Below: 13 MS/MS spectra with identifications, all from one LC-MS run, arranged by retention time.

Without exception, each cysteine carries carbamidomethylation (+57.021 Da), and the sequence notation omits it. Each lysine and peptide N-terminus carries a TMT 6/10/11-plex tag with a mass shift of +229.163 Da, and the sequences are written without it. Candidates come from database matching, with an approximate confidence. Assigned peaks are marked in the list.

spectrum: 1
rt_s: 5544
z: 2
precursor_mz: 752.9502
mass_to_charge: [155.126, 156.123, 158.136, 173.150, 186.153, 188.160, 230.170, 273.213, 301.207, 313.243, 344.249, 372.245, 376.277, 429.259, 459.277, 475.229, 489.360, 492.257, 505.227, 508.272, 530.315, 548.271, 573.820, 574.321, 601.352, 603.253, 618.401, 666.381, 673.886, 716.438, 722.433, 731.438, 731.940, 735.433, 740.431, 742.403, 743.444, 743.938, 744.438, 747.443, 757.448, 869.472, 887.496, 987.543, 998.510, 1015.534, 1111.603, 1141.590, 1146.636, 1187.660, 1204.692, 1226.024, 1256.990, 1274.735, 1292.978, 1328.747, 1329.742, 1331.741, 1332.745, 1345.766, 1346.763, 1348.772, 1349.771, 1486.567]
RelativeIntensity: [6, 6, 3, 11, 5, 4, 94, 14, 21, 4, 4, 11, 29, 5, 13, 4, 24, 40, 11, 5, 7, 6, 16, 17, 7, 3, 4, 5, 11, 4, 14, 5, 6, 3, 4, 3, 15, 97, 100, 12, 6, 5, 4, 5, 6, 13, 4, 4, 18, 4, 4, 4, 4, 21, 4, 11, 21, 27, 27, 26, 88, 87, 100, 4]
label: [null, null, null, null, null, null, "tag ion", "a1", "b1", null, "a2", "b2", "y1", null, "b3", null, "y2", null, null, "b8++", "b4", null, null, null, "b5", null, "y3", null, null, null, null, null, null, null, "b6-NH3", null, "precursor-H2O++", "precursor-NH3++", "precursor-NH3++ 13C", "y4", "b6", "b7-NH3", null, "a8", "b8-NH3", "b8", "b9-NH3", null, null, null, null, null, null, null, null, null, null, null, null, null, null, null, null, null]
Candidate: AASAAREELK isolated at M+1
Match probability: 0.99
Other contenders: none in contention
Mods: only the fixed ones; Monoisotopic mass: 1502.8822 Da; Intensity explained: 43%; Protein match: Lamin-B2 (LMNB2, Q03252); Residues: 299-308; Protein's organism: Homo sapiens; Order taken from the database: none

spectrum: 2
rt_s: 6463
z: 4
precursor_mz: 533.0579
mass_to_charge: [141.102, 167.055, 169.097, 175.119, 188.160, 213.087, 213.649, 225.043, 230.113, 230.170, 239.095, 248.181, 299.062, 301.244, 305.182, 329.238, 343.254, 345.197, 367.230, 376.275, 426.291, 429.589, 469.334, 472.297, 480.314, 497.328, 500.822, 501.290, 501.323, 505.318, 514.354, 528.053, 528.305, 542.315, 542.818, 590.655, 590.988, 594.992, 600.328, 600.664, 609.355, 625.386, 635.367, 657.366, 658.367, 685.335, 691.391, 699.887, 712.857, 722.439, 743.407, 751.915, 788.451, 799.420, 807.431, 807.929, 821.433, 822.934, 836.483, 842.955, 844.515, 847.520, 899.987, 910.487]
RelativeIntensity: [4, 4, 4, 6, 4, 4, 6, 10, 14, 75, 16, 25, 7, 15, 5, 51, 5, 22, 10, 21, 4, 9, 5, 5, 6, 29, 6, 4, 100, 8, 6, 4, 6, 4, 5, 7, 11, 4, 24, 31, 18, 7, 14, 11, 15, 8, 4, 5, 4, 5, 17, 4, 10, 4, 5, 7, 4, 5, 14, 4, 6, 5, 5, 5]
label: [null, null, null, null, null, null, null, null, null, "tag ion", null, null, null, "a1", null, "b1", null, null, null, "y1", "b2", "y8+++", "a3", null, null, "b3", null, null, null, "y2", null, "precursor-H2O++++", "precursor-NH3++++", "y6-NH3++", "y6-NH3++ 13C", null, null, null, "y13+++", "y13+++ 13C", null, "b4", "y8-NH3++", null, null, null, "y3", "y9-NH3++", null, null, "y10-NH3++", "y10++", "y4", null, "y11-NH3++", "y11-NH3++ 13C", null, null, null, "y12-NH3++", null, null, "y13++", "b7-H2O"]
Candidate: VPAQSESVRRPWEK isolated at M+2
Match probability: 0.99
Other contenders: none in contention
Mods: only the fixed ones; Monoisotopic mass: 2126.2002 Da; Intensity explained: 49%; Protein match: Vasodilator-stimulated phosphoprotein (VASP, P50552); Residues: 299-312; Protein's organism: Homo sapiens; Order taken from the database: S5-E6, S7-R10

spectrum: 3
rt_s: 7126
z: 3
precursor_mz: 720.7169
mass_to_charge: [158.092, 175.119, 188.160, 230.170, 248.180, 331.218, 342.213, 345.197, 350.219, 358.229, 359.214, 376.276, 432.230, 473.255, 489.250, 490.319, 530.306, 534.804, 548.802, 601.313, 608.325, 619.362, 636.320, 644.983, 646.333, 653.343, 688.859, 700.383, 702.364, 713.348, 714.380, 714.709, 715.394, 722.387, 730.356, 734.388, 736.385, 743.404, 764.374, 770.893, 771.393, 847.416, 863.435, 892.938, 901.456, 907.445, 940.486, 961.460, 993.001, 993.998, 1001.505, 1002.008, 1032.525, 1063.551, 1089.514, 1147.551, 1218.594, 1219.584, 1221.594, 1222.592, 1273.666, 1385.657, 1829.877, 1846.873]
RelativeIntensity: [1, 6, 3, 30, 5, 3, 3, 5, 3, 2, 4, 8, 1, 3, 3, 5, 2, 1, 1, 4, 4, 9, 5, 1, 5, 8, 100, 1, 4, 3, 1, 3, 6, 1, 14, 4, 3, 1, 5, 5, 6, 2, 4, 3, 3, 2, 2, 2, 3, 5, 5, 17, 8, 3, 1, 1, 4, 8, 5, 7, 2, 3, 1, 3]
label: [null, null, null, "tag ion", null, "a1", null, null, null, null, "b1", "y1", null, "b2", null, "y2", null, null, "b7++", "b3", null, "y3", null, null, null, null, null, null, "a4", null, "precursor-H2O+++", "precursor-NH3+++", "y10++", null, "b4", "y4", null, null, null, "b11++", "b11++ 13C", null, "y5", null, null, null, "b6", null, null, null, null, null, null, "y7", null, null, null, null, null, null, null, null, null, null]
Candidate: ENQEPLRSLEDENK isolated at M+1
Match probability: 0.99
Other contenders: none in contention
Mods: only the fixed ones; Monoisotopic mass: 2158.1272 Da; Intensity explained: 32%; Protein match: Nestin (NES, P48681); Residues: 695-708; Protein's organism: Homo sapiens; Order taken from the database: P5-L6, S8-L9

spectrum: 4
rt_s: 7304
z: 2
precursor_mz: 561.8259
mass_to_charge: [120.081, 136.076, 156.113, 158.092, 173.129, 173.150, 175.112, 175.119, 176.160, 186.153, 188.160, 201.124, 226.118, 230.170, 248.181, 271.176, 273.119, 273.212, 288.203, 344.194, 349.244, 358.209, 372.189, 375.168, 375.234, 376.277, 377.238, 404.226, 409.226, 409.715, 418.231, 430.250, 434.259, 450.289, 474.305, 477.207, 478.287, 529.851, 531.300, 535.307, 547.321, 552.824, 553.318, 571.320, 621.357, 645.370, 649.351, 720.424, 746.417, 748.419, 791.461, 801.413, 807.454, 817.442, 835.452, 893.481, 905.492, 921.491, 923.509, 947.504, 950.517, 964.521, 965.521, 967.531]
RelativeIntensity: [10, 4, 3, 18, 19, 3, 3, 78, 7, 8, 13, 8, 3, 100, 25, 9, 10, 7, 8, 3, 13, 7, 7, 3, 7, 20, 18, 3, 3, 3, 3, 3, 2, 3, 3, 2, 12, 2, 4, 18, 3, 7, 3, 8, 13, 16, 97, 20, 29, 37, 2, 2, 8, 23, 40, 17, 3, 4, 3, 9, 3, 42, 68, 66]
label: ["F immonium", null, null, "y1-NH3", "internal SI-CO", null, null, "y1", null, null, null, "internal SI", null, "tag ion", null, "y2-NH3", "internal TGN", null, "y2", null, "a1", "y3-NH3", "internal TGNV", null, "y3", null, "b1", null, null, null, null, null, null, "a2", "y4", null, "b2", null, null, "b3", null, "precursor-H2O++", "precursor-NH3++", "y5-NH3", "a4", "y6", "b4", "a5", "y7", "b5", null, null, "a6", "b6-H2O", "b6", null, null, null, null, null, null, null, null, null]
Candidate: FTGNVSIR
Match probability: 0.99
Other contenders: none in contention
Mods: only the fixed ones; Monoisotopic mass: 1121.6396 Da; Intensity explained: 65%; Protein match: Small ribosomal subunit protein uS17 (RPS11, P62280); Residues: 62-69; Protein's organism: Homo sapiens; Order taken from the database: none

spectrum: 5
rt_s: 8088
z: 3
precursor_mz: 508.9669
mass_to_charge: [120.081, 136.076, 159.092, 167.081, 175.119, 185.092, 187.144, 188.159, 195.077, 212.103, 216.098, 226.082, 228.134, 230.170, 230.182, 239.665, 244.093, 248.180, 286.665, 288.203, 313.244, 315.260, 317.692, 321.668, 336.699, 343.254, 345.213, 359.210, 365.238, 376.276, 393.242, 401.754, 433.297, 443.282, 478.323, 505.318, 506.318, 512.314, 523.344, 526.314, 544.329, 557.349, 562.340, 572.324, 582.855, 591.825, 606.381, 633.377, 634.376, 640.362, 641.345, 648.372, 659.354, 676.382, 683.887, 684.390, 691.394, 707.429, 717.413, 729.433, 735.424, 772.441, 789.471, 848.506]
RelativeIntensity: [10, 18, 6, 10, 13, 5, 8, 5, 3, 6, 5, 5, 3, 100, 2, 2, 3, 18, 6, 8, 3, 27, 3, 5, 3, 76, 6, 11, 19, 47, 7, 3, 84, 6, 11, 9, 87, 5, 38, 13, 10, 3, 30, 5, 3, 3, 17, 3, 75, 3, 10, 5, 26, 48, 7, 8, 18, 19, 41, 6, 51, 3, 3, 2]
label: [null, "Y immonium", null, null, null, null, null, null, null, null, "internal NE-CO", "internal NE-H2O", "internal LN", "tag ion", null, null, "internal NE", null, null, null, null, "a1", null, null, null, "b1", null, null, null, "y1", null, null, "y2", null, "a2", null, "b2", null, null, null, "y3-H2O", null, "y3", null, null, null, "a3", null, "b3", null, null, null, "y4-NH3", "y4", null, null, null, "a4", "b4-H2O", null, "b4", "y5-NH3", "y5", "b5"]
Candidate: LYQTLNEGK isolated at M+1
Match probability: 0.99
Other contenders: none in contention
Mods: only the fixed ones; Monoisotopic mass: 1522.8761 Da; Intensity explained: 72%; Protein match: Nesprin-2 (SYNE2, Q8WXH0); Residues: 4895-4903; Protein's organism: Homo sapiens; Order taken from the database: none

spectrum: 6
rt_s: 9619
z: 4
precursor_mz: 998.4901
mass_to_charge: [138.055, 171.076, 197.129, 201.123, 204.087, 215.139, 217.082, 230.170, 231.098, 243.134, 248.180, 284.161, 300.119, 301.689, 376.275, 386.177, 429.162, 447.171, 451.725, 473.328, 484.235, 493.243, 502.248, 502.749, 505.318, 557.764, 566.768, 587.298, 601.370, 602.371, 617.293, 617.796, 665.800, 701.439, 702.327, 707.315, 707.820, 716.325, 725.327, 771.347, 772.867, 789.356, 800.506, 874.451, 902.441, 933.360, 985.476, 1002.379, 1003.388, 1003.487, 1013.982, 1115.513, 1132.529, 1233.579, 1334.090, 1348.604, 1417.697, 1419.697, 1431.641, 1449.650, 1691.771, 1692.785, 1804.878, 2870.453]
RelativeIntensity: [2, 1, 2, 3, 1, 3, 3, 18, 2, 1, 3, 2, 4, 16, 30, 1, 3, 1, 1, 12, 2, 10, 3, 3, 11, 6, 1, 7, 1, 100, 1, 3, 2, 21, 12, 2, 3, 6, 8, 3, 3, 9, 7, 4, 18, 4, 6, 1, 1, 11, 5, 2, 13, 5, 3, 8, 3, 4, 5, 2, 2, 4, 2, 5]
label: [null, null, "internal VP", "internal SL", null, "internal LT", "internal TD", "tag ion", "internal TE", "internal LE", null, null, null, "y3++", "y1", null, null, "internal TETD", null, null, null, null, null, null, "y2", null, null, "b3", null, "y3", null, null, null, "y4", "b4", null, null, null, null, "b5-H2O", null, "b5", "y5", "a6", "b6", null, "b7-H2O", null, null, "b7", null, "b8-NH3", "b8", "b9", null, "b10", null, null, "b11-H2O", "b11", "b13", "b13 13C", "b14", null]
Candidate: NQDDSLTETDTLEITDQDM[Oxidation]FGDASTSLVVPEK isolated at M+2
Match probability: 0.90
Other contenders: none in contention
Mods: oxidation on M19; Monoisotopic mass: 3987.9036 Da; Intensity explained: 75%; Protein match: Phosphofurin acidic cluster sorting protein 1 (PACS1, Q6VY07); Residues: 447-478; Protein's organism: Homo sapiens; Order taken from the database: N1-D3, L12-E13, T15-L27

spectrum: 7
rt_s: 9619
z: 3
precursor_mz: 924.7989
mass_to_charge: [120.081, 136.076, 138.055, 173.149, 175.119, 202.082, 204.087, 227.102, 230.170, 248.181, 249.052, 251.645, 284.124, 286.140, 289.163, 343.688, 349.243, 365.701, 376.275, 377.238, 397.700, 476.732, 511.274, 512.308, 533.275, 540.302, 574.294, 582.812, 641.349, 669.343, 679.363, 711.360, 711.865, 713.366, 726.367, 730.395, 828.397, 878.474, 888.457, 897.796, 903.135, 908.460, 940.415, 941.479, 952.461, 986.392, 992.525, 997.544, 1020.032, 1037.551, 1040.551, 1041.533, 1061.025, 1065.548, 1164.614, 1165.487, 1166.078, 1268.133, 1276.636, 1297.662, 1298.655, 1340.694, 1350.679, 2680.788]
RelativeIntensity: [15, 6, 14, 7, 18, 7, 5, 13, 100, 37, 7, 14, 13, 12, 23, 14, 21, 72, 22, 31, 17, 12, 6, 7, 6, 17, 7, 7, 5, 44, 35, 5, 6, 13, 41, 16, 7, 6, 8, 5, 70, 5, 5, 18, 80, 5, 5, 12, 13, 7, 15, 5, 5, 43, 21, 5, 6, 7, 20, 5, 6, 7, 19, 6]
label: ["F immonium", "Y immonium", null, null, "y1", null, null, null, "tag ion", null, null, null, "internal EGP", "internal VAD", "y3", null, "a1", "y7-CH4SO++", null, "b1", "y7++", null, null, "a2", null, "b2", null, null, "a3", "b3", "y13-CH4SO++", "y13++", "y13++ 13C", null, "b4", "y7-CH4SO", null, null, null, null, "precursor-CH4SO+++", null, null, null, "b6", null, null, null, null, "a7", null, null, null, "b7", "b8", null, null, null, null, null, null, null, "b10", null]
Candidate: FYEGPELVADSNVVLDTTM[Oxidation]RGGR isolated at M+1
Match probability: 0.95
Other contenders: none in contention
Mods: oxidation on M19; Monoisotopic mass: 2770.3799 Da; Intensity explained: 67%; Protein match: Cartilage oligomeric matrix protein (COMP, P49747); Residues: 699-721; Protein's organism: Homo sapiens; Order taken from the database: P5-E6, A9-D10, S11-D16, T17-R20

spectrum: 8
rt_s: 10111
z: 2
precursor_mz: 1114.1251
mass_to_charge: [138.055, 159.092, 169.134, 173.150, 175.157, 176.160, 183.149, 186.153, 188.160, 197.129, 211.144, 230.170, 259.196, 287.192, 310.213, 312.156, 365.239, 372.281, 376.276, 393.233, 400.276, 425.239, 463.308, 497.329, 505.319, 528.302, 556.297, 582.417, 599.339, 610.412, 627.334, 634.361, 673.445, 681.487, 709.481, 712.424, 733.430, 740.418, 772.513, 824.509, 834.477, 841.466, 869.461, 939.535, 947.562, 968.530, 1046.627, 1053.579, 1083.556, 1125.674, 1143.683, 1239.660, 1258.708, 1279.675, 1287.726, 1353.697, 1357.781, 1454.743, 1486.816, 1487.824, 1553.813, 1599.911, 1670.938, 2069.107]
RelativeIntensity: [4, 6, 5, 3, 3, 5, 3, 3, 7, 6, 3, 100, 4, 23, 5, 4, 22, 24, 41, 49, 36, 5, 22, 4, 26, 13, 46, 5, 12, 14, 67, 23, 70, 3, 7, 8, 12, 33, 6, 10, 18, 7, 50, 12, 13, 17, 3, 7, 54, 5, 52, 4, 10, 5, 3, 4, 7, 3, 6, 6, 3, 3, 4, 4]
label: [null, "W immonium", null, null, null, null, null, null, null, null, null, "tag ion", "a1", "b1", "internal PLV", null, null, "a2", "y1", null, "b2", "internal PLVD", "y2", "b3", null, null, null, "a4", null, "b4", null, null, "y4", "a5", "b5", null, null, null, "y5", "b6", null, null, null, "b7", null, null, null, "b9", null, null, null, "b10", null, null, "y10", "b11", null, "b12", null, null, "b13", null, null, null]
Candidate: GLPLVDDGGWNTVPISK isolated at M+1
Match probability: 0.90
Other contenders: none in contention
Mods: only the fixed ones; Monoisotopic mass: 2225.2462 Da; Intensity explained: 40%; Protein match: Eukaryotic translation initiation factor 4 gamma 1 (EIF4G1, Q04637); Residues: 1043-1059; Protein's organism: Homo sapiens; Order taken from the database: P14-I15
Further peaks fit a co-eluting peptide: YYAIEVDPVLTVEEK/2 at m/z 1113.62, with 505.319 (y2), 556.297 (b2), 627.334 (b3), 634.361 (y3), 733.430 (y4), 740.418 (b4), 834.477 (y5), 869.461 (b5), 947.562 (y6), 968.530 (b6), 1046.627 (y7), 1083.556 (b7), 1143.683 (y8), 1258.708 (y9), 1279.675 (b9), 1357.781 (y10), 1486.816 (y11), 1599.911 (y12), 1670.938 (y13)

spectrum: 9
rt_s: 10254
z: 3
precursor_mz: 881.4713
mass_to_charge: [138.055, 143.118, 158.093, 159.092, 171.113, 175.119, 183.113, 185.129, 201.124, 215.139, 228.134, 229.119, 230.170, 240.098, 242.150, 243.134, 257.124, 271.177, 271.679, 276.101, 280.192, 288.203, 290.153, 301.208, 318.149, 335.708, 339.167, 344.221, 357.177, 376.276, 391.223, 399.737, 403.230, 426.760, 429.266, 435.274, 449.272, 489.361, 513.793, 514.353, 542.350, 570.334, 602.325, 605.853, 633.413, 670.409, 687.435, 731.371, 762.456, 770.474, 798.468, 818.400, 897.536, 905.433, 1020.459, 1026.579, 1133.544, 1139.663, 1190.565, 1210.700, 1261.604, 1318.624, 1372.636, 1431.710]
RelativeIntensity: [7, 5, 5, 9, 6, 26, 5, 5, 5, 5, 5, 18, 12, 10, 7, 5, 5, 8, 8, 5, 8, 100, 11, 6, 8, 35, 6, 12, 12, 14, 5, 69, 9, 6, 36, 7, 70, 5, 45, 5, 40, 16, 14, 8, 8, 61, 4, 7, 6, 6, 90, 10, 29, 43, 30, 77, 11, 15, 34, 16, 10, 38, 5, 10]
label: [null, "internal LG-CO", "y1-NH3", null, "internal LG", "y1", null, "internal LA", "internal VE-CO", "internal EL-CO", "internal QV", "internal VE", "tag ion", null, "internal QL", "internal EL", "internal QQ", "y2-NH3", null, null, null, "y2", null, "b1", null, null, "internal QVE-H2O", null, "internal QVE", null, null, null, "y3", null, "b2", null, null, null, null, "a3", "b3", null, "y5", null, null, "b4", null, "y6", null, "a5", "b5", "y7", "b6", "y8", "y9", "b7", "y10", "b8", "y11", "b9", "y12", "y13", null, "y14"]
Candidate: AQLQQVELALGAGLDSSEQADLR isolated at M+1
Match probability: 0.99
Other contenders: none in contention
Mods: only the fixed ones; Monoisotopic mass: 2640.3922 Da; Intensity explained: 68%; Protein match: Zinc finger CCCH-type with G patch domain-containing protein (ZGPAT, Q8N5A5); Residues: 15-37; Protein's organism: Homo sapiens; Order taken from the database: Q19-A20

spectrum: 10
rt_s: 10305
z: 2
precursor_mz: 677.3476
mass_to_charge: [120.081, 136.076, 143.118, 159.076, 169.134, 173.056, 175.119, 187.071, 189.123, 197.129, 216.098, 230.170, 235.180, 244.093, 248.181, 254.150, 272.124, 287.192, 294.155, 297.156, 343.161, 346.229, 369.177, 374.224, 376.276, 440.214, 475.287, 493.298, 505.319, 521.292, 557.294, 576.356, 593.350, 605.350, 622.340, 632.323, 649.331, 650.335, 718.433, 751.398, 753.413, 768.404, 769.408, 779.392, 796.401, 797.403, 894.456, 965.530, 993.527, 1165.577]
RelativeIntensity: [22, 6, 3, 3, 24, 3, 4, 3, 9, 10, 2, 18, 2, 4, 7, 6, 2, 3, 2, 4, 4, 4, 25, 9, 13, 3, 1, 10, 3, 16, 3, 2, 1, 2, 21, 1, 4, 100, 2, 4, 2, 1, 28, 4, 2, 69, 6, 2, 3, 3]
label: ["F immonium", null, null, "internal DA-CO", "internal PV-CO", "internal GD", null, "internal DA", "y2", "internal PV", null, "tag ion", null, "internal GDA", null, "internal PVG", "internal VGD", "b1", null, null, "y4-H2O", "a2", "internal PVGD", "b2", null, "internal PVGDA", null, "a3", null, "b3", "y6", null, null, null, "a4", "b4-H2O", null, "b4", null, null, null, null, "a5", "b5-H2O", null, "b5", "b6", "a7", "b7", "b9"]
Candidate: GSFEFPVGDAV
Match probability: 0.99
Other contenders: none in contention
Mods: only the fixed ones; Monoisotopic mass: 1352.6815 Da; Intensity explained: 87%; Order taken from the database: G8-D9, A10-V11

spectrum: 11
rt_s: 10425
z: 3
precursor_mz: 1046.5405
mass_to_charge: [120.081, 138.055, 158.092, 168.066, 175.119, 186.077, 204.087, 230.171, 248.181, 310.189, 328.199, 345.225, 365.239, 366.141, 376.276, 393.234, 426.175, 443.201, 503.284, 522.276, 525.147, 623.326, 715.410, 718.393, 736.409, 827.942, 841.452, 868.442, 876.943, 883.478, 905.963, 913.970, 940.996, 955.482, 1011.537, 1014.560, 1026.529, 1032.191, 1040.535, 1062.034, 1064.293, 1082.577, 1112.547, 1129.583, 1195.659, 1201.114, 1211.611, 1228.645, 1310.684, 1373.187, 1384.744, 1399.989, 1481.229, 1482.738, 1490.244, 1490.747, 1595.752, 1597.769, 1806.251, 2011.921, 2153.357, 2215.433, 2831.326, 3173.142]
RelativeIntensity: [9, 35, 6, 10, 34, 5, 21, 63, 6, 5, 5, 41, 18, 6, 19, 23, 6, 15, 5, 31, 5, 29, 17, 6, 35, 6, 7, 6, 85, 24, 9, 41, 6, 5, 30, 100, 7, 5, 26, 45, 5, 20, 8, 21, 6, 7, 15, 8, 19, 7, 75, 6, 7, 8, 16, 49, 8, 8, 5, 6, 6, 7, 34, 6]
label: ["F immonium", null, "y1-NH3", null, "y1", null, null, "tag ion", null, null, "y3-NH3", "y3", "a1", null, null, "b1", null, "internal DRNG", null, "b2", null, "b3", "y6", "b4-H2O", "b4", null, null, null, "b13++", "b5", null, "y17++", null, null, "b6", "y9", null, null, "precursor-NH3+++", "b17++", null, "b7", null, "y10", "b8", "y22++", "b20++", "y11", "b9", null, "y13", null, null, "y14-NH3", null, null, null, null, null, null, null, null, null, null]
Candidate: YETLFQALDRNGDGVVDIGELQEGLR isolated at M+1
Match probability: 0.99
Other contenders: none in contention
Mods: only the fixed ones; Monoisotopic mass: 3135.6039 Da; Intensity explained: 71%; Protein match: Mitochondrial adenyl nucleotide antiporter SLC25A24 (SLC25A24, Q6NUK1); Residues: 24-49; Protein's organism: Homo sapiens; Order taken from the database: R10-D13, G14-V15, I18-E20, L21-E23, G24-L25

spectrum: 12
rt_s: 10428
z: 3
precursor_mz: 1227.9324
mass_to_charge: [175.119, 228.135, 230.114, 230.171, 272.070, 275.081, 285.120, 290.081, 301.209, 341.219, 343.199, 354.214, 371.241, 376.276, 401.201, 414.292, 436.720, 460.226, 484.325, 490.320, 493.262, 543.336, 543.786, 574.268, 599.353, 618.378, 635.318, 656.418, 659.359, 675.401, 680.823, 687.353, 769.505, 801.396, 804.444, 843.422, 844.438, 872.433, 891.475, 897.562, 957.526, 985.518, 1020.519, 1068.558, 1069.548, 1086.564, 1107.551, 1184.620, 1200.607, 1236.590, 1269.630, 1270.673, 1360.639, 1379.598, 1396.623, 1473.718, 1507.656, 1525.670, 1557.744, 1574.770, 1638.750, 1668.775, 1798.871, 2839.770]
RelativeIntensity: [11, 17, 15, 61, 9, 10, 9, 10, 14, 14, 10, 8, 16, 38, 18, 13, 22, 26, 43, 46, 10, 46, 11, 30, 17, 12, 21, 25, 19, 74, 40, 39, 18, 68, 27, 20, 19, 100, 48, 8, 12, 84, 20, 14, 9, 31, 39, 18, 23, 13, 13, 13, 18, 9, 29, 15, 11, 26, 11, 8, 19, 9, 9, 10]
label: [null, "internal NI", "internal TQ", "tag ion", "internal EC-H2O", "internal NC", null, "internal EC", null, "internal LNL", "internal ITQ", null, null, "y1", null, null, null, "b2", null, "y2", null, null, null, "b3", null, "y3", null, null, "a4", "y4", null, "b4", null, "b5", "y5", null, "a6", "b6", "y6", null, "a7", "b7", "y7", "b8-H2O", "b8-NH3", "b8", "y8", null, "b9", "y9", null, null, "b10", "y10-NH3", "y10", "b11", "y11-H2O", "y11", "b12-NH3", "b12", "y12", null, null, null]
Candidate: DDNINALTNCITQLNLLECESESEGQNK isolated at M+1
Match probability: 0.98
Other contenders: none in contention
Mods: only the fixed ones; Monoisotopic mass: 3679.7711 Da; Intensity explained: 71%; Protein match: Transport and Golgi organization protein 1 homolog (MIA3, Q5JRA6); Residues: 1399-1426; Protein's organism: Homo sapiens; Order taken from the database: D1-D2, Q13-L16

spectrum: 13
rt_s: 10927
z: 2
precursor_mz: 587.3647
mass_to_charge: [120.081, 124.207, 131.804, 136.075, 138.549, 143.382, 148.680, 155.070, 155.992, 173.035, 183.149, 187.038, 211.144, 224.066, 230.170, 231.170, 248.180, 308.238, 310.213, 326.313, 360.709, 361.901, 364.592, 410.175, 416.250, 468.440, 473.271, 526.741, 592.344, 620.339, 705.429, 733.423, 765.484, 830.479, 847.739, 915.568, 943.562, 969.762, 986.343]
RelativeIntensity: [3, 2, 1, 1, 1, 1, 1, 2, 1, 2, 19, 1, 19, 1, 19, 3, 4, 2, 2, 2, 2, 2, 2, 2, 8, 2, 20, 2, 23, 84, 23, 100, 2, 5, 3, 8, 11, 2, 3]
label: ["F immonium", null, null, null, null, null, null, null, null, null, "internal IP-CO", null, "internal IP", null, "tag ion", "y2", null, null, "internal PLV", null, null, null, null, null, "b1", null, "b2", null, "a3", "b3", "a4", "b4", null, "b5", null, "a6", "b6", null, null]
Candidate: WGFIPLVI
Match probability: 0.98
Other contenders: none in contention
Mods: only the fixed ones; Monoisotopic mass: 1172.7161 Da; Intensity explained: 88%; Protein match: Mitochondrial import receptor subunit TOM7 homolog (TOMM7, Q9P0U1); Residues: 25-32; Protein's organism: Homo sapiens; Order taken from the database: V7-I8

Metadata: The sample was sourced from Homo sapiens. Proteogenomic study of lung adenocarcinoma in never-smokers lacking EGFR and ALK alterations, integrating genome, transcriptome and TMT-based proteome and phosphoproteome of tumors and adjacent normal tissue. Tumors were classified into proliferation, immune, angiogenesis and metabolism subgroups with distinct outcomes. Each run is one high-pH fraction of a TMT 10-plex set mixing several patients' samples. Conditions of this sample: material: lung tissue; clinical group: never-smoker lung adenocarcinoma without EGFR or ALK alteration; extract: tryptic peptides, high-pH reversed-phase fraction, global proteome; fraction: 9. Enzyme: trypsin. Data were collected with HCD fragmentation on Q Exactive.